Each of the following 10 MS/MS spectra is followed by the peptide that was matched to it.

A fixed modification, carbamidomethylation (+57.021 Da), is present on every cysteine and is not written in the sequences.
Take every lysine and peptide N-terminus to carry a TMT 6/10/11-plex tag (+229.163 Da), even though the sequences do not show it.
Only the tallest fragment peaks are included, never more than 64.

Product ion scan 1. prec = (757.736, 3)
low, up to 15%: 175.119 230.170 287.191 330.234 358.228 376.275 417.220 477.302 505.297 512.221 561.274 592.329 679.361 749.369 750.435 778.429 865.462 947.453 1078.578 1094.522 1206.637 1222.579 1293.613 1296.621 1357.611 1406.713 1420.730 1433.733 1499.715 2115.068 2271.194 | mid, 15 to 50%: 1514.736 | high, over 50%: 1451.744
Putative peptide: AKECMAGTSGSEEVK
Chance of being right: 90%
PTMs: only the fixed ones | Observed mass: 2270.186 Da
Labelled peaks: y1 +K = 376.275, b5 = 1078.578, b7 +AG = 1206.637, b10 +TSG = 1451.744, b10-H2O = 1433.733, precursor = 2271.194, whole tag = 230.170

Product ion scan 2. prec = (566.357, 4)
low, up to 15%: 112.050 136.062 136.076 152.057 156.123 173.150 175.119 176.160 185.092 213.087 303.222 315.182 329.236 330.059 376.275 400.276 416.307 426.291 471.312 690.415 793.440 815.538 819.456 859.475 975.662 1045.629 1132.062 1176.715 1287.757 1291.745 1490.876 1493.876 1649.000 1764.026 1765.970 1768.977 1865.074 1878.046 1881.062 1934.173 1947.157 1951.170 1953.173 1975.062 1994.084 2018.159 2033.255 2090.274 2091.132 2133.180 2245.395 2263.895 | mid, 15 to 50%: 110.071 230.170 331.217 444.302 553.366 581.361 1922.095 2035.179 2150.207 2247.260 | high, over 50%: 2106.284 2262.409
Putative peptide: VKETELELKEK
Chance of being right: 90%
PTMs: only the fixed ones | Observed mass: 2261.399 Da
Labelled peaks: y1 +K = 376.275, y4 +LKE = 975.662, y10 = 1934.173, b1 +V = 329.236, b3 +KE = 815.538, b5 +TE = 1045.629, b7 +LE = 1287.757, precursor = 2262.409, whole tag = 230.170

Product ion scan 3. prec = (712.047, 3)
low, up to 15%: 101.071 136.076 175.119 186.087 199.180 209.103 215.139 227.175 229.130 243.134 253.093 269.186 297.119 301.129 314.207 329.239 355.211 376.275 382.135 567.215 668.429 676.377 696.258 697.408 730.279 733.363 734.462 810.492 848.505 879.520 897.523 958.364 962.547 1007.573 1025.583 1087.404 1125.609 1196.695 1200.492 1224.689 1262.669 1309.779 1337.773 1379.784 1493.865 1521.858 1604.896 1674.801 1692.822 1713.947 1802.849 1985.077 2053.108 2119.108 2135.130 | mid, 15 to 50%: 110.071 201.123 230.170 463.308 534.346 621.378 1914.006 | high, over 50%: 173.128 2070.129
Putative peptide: VLSRPNAQELPSM[+15.9949]YQR
Chance of being right: 90%
PTMs: oxidation on M13 | Observed mass: 2133.119 Da
Labelled peaks: y1 +R = 175.119, y14 = 1692.822, b1 +V = 329.239, b9 = 1224.689, b10 +L = 1337.773, b12 +PS = 1521.858, y6-CH4SO = 733.363, y14-H2O = 1674.801, b4-NH3 = 668.429, b6-NH3 = 879.520, b13-CH4SO = 1604.896, a9 = 1196.695, a10 = 1309.779, a12 = 1493.865, Q immonium = 101.071, Y immonium = 136.076, whole tag = 230.170

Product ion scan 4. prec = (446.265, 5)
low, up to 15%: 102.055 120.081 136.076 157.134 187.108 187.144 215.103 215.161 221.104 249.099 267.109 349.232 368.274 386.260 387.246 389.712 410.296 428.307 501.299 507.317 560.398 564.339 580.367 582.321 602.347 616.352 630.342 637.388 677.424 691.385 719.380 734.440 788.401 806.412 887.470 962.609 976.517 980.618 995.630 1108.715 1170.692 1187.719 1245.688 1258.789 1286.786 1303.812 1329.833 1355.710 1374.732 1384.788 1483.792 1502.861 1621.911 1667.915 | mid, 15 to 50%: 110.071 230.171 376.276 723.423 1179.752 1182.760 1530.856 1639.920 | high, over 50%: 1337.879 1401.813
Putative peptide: RDESLKVDEHLAK
Chance of being right: 99%
PTMs: only the fixed ones | Observed mass: 2226.289 Da
Labelled peaks: y1 +K = 376.276, y3 +LA = 560.398, y4(2+) +H = 349.232, b2 +RD = 501.299, b3 +E = 630.342, b6 +SLK = 1187.719, b7 +V = 1286.786, b8 +D = 1401.813, b9 +E = 1530.856, b10 +H = 1667.915, b6-NH3 = 1170.692, b8-NH3 = 1384.788, a3 = 602.347, a7 = 1258.789, a9 = 1502.861, a10 = 1639.920, VD-CO internal = 187.108, VD internal = 215.103, EH-H2O internal = 249.099, EH internal = 267.109, E immonium = 102.055, H immonium = 110.071, whole tag = 230.171

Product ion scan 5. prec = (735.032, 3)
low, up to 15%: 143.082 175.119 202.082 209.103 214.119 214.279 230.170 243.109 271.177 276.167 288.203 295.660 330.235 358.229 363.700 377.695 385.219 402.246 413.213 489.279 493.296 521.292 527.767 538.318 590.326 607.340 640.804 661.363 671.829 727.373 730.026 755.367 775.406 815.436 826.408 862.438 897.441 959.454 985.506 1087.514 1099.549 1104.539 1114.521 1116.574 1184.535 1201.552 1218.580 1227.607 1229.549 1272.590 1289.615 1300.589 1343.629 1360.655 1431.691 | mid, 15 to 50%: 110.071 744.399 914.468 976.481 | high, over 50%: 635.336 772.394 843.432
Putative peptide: QYNHAAANQNSNATSNIR
Chance of being right: 99%
PTMs: only the fixed ones | Observed mass: 2202.074 Da
Labelled peaks: y1 +R = 175.119, y2 +I = 288.203, y3 +N = 402.246, y4 +S = 489.279, y5 +T = 590.326, y6 +A = 661.363, y7 +N = 775.406, y8 +S = 862.438, y9 +N = 976.481, y10 +Q = 1104.539, y11 +N = 1218.580, y12 +A = 1289.615, y13 +A = 1360.655, y14 +A = 1431.691, b1 +Q = 358.229, b2 +Y = 521.292, b3 +N = 635.336, b4 +H = 772.394, b5 +A = 843.432, b6 +A = 914.468, b7 +A = 985.506, b8 +N = 1099.549, b9 +Q = 1227.607, y2-NH3 = 271.177, y3-NH3 = 385.219, y9-NH3 = 959.454, y10-NH3 = 1087.514, y11-NH3 = 1201.552, y12-NH3 = 1272.590, y13-NH3 = 1343.629, y13-H2O(2+) = 671.829, b4-NH3 = 755.367, b4-H2O(2+) = 377.695, b5-NH3 = 826.408, b5-H2O(2+) = 413.213, b6-NH3 = 897.441, a1 = 330.235, a2 = 493.296, a3 = 607.340, a4 = 744.399, a5 = 815.436, AA internal = 143.082, NS internal = 202.082, HA internal = 209.103, AAA internal = 214.119, NQ internal = 243.109, H immonium = 110.071, whole tag = 230.170

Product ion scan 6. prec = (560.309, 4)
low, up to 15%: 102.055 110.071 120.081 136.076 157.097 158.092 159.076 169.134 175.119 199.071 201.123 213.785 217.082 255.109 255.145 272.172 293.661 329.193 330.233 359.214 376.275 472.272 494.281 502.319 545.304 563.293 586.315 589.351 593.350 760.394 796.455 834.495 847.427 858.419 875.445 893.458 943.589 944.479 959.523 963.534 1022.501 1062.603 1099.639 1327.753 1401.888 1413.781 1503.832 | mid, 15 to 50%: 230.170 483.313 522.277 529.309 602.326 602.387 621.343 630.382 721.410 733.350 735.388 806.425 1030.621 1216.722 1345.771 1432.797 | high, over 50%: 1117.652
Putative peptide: EYVNASEVSSGKPVSAR
Chance of being right: 99%
PTMs: only the fixed ones | Observed mass: 2237.207 Da
Labelled peaks: y1 +R = 175.119, y5 = 529.309, y7 +GK = 943.589, y8 +S = 1030.621, y9 +S = 1117.652, y10 +V = 1216.722, y11 +E = 1345.771, y12 +S = 1432.797, y13 +A = 1503.832, b1 +E = 359.214, b2 +Y = 522.277, b3 +V = 621.343, b4 +N = 735.388, b5 +A = 806.425, b6 +S = 893.458, b7 +E = 1022.501, y1-NH3 = 158.092, y9-H2O = 1099.639, y11-H2O = 1327.753, b6-H2O = 875.445, a2 = 494.281, a3 = 593.350, AS internal = 159.076, SE-H2O internal = 199.071, SE internal = 217.082, SGK internal = 502.319, SSGK internal = 589.351, E immonium = 102.055, Y immonium = 136.076, whole tag = 230.170

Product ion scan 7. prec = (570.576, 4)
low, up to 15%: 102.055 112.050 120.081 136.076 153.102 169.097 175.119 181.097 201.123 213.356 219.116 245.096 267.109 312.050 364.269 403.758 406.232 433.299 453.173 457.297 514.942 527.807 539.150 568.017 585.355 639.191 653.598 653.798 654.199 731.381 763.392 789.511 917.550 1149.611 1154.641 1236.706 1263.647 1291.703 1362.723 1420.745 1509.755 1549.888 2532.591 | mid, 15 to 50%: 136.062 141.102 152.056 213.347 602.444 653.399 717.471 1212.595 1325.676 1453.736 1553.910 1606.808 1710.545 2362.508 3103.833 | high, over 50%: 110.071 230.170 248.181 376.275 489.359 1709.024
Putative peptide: APM[+15.9949]VNPTLGVHEADLLK
Chance of being right: 90%
PTMs: oxidation on M3 | Observed mass: 2278.275 Da
Labelled peaks: y1 +K = 376.275, y2 +L = 489.359, y3 +L = 602.444, y4 +D = 717.471, y6 +EA = 917.550, y7(2+) +H = 527.807, HEAD internal = 453.173, E immonium = 102.055, H immonium = 110.071, whole tag = 230.170

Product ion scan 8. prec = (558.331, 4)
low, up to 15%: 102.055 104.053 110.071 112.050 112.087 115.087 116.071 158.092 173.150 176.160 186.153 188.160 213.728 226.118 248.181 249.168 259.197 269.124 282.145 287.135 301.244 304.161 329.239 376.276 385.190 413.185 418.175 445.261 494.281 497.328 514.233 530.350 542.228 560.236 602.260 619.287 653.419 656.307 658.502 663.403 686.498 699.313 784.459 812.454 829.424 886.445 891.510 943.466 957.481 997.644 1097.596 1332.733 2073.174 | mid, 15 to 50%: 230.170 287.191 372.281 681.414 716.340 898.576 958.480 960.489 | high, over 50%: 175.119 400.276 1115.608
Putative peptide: VKPDVVQDKETER
Chance of being right: 99%
PTMs: only the fixed ones | Observed mass: 2229.295 Da
Labelled peaks: y1 +R = 175.119, y2 +E = 304.161, y5 +KET = 891.510, y9 = 1332.733, b1 +V = 329.239, b2 +K = 686.498, b4 +PD = 898.576, b5 +V = 997.644, y1-NH3 = 158.092, y2-NH3 = 287.135, a1 = 301.244, a2 = 658.502, E immonium = 102.055, R-NH3 immonium = 112.087, whole tag = 230.170

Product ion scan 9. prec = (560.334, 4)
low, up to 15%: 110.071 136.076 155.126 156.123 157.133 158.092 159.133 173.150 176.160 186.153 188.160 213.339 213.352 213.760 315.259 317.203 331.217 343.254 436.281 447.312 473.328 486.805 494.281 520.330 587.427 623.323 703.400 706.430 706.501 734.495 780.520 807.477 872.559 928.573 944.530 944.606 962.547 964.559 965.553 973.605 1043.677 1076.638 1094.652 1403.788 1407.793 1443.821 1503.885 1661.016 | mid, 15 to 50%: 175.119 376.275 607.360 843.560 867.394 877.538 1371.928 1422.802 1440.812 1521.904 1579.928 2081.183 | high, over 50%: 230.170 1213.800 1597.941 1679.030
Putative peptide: TYEEDPKSKPK
Chance of being right: 99%
PTMs: only the fixed ones | Observed mass: 2237.307 Da
Labelled peaks: y1 +K = 376.275, y2 +P = 473.328, y6 = 1371.928, b1 +T = 331.217, b2 +Y = 494.281, b3 +E = 623.323, b5 +ED = 867.394, Y immonium = 136.076, whole tag = 230.170

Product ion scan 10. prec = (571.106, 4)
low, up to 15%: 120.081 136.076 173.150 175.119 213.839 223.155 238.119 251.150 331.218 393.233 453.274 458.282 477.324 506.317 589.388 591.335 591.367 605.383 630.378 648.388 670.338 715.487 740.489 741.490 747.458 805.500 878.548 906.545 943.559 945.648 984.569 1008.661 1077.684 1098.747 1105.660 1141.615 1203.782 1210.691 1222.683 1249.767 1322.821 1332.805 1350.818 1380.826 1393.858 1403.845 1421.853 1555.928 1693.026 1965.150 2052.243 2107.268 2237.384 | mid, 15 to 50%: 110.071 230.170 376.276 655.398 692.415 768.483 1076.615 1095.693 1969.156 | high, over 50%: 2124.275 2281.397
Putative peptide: GKGTFESGLKGGVK
Chance of being right: 85%
Next best: other, 15%
PTMs: only the fixed ones | Observed mass: 2280.395 Da
Labelled peaks: y1 +K = 376.276, y4 +GGV = 589.388, y8 = 1203.782, b8 = 1222.683, b10 +LK = 1693.026, precursor = 2281.397, F immonium = 120.081, whole tag = 230.170

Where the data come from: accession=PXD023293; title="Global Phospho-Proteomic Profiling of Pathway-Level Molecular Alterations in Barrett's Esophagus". In terms of species, the sample is from Homo sapiens. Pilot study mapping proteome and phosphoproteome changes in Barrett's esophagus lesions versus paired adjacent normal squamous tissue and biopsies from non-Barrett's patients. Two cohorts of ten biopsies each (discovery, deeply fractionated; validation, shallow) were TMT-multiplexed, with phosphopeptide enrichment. Protein digestion was performed with trypsin. Spectra were acquired on Q Exactive HF-X. Fragments with a clear isotope pattern were recalculated as singly charged ions.